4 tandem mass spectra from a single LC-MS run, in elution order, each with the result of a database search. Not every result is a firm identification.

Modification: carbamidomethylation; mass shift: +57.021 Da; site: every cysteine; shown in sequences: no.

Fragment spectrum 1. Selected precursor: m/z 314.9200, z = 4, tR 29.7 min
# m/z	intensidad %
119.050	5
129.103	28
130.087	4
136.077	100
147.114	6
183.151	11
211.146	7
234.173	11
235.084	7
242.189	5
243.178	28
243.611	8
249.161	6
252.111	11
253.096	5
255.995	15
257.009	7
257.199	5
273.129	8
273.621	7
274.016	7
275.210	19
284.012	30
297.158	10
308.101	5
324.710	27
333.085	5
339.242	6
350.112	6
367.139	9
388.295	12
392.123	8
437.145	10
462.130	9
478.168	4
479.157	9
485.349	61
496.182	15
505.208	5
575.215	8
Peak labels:
* 147.11 = y1
* 275.21 = y2
* 388.30 = y3
* 485.35 = y4
* 243.18 = y4 2+
* 324.71 = y5 2+
* 252.11 = b2
* 367.14 = b3
* 496.18 = b4
* 129.10 = y1-H2O
* 130.09 = y1-NH3
* 257.20 = y2-H2O
* 235.08 = b2-NH3
* 350.11 = b3-NH3
* 478.17 = b4-H2O
* 479.16 = b4-NH3
* 183.15 = int. PI-CO
* 211.15 = int. PI
* 242.19 = int. IK
* 253.10 = int. HD
* 339.24 = int. PIK
* 136.08 = immonium Y
Top candidate: NHDEIYPIKK
ID confidence: highly likely, 90%

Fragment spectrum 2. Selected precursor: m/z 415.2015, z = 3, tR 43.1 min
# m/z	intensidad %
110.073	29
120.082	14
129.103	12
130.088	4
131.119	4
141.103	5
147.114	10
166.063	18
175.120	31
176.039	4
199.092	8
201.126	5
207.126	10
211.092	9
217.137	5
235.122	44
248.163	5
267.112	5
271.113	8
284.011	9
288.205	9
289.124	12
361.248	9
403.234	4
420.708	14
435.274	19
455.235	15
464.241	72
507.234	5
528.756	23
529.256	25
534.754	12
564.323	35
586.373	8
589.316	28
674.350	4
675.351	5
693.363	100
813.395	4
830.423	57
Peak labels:
* 175.12 = y1
* 288.21 = y2
* 435.27 = y3
* 564.32 = y4
* 693.36 = y5
* 830.42 = y6
* 464.24 = y7 2+
* 675.35 = y5-H2O
* 813.40 = y6-NH3
* 455.24 = y7-H2O 2+
* 129.10 = a1
* 207.13 = int. PH-CO
* 235.12 = int. PH
* 267.11 = int. HE
* 110.07 = immonium H
* 120.08 = immonium F
Top candidate: (carb)-LCPHEEFLR
ID confidence: highly likely, 90%

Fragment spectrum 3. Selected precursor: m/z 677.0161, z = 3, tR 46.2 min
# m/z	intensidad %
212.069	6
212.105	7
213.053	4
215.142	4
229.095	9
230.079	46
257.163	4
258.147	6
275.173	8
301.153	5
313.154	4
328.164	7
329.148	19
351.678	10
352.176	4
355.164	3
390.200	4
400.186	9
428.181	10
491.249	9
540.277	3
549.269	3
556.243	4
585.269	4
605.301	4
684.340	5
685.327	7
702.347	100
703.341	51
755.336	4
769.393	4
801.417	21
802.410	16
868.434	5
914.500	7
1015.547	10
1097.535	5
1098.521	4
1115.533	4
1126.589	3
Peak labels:
* 275.17 = y2
* 390.20 = y3
* 491.25 = y4
* 702.35 = y6
* 351.68 = y6 2+
* 801.42 = y7
* 914.50 = y8
* 1015.55 = y9
* 230.08 = b2
* 329.15 = b3
* 400.19 = b4
* 585.27 = b6
* 1115.53 = b11
* 257.16 = y2-H2O
* 258.15 = y2-NH3
* 684.34 = y6-H2O
* 685.33 = y6-NH3
* 1126.59 = y10-NH3
* 212.07 = b2-H2O
* 213.05 = b2-NH3
* 755.34 = b8-H2O
* 1097.54 = b11-H2O
* 1098.52 = b11-NH3
* 301.15 = a3
* 212.11 = int. PN
* 215.14 = int. TL
* 313.15 = int. PNT
* 428.18 = int. PNTD
* 556.24 = int. PNTDQ
Top candidate: N(deam)NVAGQTSIQTLVPNTDQK
ID confidence: about even, 60%
Close rivals: NN(deam)VAGQTSIQTLVPNTDQK - less likely, 35%

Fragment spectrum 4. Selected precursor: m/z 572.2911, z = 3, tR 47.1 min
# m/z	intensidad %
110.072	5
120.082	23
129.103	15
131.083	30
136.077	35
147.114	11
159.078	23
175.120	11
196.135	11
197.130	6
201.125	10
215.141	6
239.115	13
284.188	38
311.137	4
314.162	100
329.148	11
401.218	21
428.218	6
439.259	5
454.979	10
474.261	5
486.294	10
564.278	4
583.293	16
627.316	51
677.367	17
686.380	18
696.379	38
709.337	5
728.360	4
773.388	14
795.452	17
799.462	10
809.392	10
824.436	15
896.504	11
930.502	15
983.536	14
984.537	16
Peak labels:
* 147.11 = y1
* 583.29 = y5
* 696.38 = y6
* 795.45 = y7
* 896.50 = y8
* 983.54 = y9
* 129.10 = y1-H2O
* 136.08 = immonium Y
* 984.54 = y9 iso1
Top candidate: (carb)-MGVSRSASTVIAYAMK
ID confidence: highly likely, 90%
Likely interfering peptide: THPVEIFYTPEPER, 3+, precursor 572.29. Ions: y1 175.12, b2 239.12, y3 401.22, y5 627.32, b6 677.37, y6 728.36, b7 824.44

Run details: Origin (species): Homo sapiens. Digestion enzyme: trypsin. Fragmented by HCD.